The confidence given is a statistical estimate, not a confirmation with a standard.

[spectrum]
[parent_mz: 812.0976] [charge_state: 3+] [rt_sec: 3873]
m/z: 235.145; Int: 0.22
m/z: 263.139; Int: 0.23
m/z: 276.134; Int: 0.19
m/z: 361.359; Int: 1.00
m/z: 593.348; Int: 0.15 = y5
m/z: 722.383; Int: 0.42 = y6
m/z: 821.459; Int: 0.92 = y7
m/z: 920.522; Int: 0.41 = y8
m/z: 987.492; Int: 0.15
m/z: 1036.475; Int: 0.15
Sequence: LVKEEGGPYIDANQVVELFSAR (prob. 0.60)
Measured neutral mass: 2433.271 Da

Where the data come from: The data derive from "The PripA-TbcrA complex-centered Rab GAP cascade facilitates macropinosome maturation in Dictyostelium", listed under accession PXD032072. In terms of species, the sample is from Dictyostelium discoideum. For digestion, trypsin was used. Spectra were recorded on Q Exactive using HCD fragmentation.